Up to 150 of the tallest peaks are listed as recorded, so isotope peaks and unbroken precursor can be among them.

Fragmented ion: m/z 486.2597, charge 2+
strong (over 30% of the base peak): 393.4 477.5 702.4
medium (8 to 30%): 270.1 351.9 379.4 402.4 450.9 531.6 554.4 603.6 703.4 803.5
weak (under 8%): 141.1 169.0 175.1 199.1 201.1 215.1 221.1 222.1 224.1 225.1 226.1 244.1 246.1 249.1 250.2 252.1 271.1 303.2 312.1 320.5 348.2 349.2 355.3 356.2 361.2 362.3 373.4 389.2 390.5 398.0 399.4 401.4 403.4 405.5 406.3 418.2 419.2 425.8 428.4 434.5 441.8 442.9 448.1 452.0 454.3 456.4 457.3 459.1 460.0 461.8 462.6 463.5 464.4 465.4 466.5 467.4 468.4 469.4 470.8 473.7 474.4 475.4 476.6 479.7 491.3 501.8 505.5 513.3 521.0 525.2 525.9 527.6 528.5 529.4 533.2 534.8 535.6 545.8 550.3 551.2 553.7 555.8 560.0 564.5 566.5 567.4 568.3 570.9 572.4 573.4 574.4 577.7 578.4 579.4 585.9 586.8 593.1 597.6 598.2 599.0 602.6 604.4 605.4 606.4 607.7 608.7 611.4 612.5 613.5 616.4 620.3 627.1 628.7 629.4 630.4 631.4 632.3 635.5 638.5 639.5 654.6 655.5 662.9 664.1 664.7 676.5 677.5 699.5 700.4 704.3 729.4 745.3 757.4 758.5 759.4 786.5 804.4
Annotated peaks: b2 = 169.0; b3 = 270.1; y5^2 = 351.9; y2 = 361.2; y2 M+1 = 362.3; y6-H2O^2 = 393.4; y6^2 = 402.4; y7^2 = 450.9; y3 = 474.4; precursor-H2O^2 = 477.5; b6 = 611.4; y5 = 702.4; y5 M+1 = 703.4; y6 = 803.5; y6 M+1 = 804.4
Best hit: APTPMIWR
Match confidence: 0.99
Other contenders: none
PTMs: none | Error: -1.0 ppm | Species: Chlamydomonas reinhardtii | Observed mass: 970.505 Da

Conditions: The analysed material came from Chlamydomonas reinhardtii. Experimental condition: run type: fraction series; strain: UTEX 2337 (cell wall-less); material: whole cells; extract: nuclear extract (CelLytic PN kit); method: size exclusion fractionation (BioSep-SEC-s4000), Orbitrap Fusion; fraction: 27. Digestion was done with trypsin. MS2 resolution: low (0.5 m/z tolerance).